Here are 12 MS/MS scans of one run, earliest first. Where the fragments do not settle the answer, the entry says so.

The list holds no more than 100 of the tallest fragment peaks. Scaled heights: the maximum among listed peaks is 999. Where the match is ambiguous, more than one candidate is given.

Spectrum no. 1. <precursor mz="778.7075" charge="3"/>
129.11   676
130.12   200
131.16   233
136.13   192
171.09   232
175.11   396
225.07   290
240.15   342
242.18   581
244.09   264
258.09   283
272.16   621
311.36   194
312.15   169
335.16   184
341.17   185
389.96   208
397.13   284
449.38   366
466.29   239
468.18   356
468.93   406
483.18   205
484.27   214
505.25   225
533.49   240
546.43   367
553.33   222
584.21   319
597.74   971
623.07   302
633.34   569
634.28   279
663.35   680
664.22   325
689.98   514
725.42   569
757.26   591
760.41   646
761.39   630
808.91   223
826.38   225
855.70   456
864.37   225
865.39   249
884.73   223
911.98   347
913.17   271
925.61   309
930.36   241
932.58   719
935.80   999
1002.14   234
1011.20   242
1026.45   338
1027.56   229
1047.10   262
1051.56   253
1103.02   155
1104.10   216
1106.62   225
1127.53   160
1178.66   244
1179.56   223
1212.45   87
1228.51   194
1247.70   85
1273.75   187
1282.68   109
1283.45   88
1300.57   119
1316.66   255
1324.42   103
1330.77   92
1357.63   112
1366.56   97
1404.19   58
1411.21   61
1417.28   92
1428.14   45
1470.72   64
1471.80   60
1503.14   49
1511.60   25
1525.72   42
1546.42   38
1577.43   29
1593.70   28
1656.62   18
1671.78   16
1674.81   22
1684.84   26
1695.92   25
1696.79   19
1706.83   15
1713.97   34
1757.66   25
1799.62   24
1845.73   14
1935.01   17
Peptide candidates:
1) IQEIHDQLETTNSEYEKEK [98%]
Calculated monoisotopic mass: 2333.1023 Da
Precursor mass error: -0.7 ppm
Matched intensity: 21%
Fragment annotation: 1026.45 = y8, 1127.53 = y9 +T, 1228.51 = y10 +T, 1357.63 = y11 +E, 1470.72 = y12 +L, 1713.97 = y14 +DQ, 925.61 = y15^2 +H, 1047.10 = y17^2 +EI, 242.18 = b2 +IQ, 484.27 = b4 +EI, 311.36 = b5^2 +H, 864.37 = b7 +DQ, 1106.62 = b9 +LE, 129.11 = y1-H2O, 258.09 = y2-H2O, 1695.92 = y14-H2O, 225.07 = b2-NH3, 466.29 = b4-H2O, 533.49 = y4 or y13^3, 136.13 = Y immonium, 1027.56 = y8 13C, 1471.80 = y12 13C, 1696.79 = y14-H2O 13C

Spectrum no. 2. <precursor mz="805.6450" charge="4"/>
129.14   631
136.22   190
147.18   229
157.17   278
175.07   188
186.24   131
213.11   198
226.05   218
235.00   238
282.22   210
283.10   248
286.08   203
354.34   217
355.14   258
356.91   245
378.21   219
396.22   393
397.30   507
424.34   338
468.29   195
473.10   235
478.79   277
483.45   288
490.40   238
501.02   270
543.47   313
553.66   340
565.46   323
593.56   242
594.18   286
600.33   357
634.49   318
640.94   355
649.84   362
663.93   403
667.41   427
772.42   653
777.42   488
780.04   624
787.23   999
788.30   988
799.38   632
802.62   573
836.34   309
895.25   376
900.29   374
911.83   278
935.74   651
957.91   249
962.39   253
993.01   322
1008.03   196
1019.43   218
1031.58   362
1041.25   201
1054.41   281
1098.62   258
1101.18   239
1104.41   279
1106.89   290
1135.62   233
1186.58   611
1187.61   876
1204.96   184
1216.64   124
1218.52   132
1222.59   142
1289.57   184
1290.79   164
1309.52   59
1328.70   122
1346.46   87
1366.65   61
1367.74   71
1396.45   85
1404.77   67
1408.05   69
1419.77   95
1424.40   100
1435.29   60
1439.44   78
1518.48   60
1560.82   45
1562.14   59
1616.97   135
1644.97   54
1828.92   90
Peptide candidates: unassigned

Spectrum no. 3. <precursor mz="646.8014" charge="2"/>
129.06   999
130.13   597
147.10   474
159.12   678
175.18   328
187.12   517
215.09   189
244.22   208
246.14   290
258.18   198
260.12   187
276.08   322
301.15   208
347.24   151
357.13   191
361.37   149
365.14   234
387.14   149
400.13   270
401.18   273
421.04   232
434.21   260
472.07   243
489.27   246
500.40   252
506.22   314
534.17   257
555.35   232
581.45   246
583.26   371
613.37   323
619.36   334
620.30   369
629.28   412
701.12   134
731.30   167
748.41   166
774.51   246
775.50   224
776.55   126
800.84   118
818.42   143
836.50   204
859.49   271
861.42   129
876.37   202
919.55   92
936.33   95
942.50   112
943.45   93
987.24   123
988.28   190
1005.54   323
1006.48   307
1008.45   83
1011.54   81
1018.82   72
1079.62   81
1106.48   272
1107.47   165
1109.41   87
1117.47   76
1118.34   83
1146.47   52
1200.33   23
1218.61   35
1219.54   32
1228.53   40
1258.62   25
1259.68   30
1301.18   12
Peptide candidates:
1) WTEQQGEGMVK [99%]
Calculated monoisotopic mass: 1291.5867 Da
Precursor mass error: +1.2 ppm
Matched intensity: 25%
Fragment annotation: 147.10 = y1 +K, 246.14 = y2 +V, 434.21 = y4 +GM, 620.30 = y6 +GE, 748.41 = y7 +Q, 876.37 = y8 +Q, 1005.54 = y9 +E, 1106.48 = y10 +T, 1146.47 = b10, 129.06 = y1-H2O, 731.30 = y7-NH3, 260.12 = a2, 1107.47 = y10 13C

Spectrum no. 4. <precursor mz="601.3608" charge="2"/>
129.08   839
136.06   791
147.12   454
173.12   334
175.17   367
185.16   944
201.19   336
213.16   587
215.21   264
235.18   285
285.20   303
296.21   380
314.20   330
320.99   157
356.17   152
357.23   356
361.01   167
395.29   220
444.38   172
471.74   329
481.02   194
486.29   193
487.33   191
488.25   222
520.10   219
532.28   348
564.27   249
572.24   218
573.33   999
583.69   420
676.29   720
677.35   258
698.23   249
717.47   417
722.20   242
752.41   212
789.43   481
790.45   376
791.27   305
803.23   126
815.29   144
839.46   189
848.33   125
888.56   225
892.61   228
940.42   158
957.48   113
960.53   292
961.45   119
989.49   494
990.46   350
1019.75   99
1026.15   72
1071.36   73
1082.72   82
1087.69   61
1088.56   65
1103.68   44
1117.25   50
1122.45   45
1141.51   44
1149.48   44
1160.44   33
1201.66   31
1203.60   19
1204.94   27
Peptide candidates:
1) VITVLGVQSTGK [95%]
Calculated monoisotopic mass: 1200.7078 Da
Precursor mass error: -0.6 ppm
Matched intensity: 37%
Fragment annotation: 147.12 = y1 +K, 676.29 = y7, 789.43 = y8 +L, 888.56 = y9 +V, 989.49 = y10 +T, 213.16 = b2 +VI, 314.20 = b3 +T, 129.08 = y1-H2O, 486.29 = y10-H2O^2, 296.21 = b3-H2O, 395.29 = b4-H2O, 185.16 = a2, 677.35 = y7 13C, 990.46 = y10 13C

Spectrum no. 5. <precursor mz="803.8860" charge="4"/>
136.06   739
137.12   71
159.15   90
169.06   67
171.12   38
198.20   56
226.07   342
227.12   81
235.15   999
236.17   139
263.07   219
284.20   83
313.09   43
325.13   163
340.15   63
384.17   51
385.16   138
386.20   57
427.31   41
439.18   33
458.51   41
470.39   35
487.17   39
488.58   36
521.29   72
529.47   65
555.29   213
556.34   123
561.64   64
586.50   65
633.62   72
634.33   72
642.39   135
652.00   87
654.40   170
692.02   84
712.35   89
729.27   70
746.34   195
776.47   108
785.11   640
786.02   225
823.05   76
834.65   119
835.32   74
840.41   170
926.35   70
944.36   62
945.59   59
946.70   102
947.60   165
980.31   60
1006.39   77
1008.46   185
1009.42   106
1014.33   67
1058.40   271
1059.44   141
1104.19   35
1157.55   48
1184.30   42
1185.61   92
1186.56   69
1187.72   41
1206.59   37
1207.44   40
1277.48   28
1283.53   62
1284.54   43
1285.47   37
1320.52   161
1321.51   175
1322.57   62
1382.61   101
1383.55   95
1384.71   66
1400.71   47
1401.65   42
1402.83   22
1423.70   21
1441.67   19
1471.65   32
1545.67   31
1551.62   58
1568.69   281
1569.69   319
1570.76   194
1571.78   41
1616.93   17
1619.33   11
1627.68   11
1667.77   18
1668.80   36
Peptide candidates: unassigned

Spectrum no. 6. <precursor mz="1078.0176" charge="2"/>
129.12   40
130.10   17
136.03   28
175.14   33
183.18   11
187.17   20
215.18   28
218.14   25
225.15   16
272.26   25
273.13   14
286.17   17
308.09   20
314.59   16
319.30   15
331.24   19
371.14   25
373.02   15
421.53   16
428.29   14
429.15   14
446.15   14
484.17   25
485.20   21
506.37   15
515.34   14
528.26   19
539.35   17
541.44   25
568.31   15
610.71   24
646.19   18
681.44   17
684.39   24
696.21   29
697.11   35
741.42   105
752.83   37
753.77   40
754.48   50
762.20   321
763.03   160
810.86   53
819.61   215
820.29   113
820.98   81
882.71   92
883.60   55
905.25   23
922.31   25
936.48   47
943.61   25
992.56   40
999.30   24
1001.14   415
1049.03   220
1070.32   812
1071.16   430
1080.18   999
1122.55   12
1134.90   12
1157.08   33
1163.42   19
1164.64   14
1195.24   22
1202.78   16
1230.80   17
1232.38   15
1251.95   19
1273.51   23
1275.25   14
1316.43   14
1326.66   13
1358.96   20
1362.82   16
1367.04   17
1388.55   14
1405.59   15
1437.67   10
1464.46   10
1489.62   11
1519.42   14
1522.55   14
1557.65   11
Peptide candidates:
1) ADFSGMSGCNDLFLSKVVHK [40%]
2) anything else [60%]
Fragment annotation: 1070.32 = y9, 696.21 = b7, 936.48 = b18^2, 129.12 = y1-H2O, 1071.16 = y9 13C

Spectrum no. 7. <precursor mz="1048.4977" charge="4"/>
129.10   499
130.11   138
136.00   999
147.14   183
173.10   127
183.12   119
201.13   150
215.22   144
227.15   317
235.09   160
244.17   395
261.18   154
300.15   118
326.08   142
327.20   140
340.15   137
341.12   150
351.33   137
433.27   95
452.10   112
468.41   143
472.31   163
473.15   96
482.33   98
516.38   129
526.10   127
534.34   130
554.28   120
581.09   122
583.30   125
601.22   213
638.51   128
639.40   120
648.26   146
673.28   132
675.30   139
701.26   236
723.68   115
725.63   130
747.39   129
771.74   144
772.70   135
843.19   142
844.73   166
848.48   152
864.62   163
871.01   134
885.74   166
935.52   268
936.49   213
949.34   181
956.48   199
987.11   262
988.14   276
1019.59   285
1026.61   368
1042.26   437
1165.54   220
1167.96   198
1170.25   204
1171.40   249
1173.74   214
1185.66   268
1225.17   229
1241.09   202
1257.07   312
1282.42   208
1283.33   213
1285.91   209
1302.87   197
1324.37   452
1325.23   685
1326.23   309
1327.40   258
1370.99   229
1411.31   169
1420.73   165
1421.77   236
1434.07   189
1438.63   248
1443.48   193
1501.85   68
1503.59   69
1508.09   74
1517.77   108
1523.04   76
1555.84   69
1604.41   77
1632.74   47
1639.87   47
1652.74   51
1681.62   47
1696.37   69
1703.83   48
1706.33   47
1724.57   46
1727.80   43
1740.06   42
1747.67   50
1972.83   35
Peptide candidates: unassigned

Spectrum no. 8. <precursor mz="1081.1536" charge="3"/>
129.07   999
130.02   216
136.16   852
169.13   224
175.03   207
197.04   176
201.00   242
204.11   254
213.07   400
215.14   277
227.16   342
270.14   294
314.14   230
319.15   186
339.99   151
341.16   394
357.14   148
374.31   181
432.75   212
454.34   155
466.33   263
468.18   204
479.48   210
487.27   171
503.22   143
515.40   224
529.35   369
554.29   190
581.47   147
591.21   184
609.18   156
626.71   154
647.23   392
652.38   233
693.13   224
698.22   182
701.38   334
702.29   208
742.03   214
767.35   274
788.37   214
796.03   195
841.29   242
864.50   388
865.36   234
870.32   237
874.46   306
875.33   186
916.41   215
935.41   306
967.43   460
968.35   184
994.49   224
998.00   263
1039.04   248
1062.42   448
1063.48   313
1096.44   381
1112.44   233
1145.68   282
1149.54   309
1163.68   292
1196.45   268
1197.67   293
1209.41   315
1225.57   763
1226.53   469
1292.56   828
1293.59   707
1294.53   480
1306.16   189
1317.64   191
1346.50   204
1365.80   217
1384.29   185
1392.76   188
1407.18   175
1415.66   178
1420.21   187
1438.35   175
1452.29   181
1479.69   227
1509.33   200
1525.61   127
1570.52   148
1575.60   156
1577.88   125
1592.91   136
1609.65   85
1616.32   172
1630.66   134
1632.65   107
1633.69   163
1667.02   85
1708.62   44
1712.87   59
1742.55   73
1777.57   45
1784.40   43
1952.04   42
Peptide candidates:
1) KSDLFQDDLYPDTAGPDAPVEAEDWFDGK [90%]
Calculated monoisotopic mass: 3240.4411 Da
Precursor mass error: -0.7 ppm
Matched intensity: 37%
Fragment annotation: 204.11 = y2 +GK, 319.15 = y3 +D, 652.38 = y5 +WF, 767.35 = y6 +D, 967.43 = y8 +AE, 1096.44 = y9 +E, 1292.56 = y11 +PV, 647.23 = y11^2, 1575.60 = y14 +PDA, 788.37 = y14^2, 1632.65 = y15 +G, 591.21 = b5, 1062.42 = b9, 1225.57 = b10 +Y, 1609.65 = b14, 129.07 = y1-H2O, 314.14 = b3-NH3, 701.38 = b6-H2O, 466.33 = y4 or b8-H2O^2, 136.16 = Y immonium, 968.35 = y8 13C, 1063.48 = b9 13C, 1226.53 = b10 13C, 1293.59 = y11 13C

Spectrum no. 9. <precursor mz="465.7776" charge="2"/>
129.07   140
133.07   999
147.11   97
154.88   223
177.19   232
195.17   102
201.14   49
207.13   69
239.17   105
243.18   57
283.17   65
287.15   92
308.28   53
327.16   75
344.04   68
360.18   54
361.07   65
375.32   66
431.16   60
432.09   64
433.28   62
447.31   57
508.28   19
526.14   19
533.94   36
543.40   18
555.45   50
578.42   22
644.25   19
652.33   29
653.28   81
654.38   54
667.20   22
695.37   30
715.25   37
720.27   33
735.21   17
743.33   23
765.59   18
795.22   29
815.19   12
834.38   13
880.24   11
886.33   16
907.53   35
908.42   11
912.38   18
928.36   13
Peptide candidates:
1) KSQRAVNK [75%]
2) anything else [25%]
Fragment annotation: 147.11 = y1 +K, 360.18 = y3 +VN, 431.16 = y4 +A, 715.25 = y6 +QR, 344.04 = b3 +KSQ, 129.07 = y1-H2O, 243.18 = y2-H2O, 327.16 = b3-NH3, 652.33 = b6-H2O, 653.28 = b6-NH3

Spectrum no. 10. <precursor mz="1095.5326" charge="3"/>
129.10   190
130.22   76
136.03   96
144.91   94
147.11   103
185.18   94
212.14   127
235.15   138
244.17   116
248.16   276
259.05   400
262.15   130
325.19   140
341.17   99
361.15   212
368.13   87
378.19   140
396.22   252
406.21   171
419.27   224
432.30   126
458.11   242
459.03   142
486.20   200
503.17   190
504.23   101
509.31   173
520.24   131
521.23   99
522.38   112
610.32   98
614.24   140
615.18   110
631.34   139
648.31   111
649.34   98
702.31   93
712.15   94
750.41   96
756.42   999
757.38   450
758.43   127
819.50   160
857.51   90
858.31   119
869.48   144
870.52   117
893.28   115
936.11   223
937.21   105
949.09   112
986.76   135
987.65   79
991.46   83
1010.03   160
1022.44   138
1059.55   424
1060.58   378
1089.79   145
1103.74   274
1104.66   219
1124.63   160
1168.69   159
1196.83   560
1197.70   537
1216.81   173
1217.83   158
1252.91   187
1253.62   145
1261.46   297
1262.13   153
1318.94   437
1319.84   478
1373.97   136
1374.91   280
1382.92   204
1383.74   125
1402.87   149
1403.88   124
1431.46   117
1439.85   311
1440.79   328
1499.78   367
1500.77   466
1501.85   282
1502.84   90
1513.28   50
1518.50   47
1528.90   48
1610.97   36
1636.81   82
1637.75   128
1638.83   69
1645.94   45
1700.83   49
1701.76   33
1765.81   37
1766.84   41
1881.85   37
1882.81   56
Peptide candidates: unidentified

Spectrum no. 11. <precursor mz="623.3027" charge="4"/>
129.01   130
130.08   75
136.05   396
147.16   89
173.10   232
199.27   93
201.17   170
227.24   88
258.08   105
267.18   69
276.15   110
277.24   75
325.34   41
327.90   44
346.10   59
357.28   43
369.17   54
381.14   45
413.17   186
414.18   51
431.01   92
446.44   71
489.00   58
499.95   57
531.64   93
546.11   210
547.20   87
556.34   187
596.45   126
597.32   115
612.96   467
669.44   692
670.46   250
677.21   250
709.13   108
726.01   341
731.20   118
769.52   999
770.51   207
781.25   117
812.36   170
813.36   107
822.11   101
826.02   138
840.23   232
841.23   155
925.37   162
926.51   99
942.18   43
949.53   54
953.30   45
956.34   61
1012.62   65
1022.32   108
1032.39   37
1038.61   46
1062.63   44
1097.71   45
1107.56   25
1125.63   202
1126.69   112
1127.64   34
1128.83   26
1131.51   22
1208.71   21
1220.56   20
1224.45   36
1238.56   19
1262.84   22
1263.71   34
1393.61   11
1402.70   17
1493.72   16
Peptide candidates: unidentified

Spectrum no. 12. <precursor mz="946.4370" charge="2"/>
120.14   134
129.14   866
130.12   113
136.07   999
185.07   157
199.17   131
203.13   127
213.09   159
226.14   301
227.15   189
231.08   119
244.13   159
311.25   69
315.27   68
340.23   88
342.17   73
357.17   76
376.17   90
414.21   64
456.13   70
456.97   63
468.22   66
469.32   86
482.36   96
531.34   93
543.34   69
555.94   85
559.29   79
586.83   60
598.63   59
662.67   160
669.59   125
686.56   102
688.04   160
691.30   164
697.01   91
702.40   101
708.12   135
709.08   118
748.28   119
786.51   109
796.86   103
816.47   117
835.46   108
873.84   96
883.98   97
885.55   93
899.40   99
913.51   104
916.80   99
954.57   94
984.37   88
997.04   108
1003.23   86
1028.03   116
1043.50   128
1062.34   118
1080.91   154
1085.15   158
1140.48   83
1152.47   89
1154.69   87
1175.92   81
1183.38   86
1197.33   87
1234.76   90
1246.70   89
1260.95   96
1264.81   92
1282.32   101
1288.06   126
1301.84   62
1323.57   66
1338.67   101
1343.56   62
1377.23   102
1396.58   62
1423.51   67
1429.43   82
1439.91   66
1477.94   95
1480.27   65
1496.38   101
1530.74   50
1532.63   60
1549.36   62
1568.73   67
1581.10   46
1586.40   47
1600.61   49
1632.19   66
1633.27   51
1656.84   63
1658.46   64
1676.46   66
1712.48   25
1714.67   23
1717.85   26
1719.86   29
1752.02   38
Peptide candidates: unknown

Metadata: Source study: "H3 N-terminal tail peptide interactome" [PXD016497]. The sample comes from Xenopus laevis. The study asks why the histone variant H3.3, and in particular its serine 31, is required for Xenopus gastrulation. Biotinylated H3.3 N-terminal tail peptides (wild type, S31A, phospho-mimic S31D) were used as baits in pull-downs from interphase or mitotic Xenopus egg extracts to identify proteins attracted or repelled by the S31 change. Experimental condition: material: egg extract; extract: biotinylated H3.3 N-terminal tail peptide pull-down, streptavidin beads. The enzyme used for digestion was trypsin. Fragmentation was carried out by HCD, with Orbitrap Fusion as the instrument. Fragment masses are of low resolution, good to about 0.5 m/z.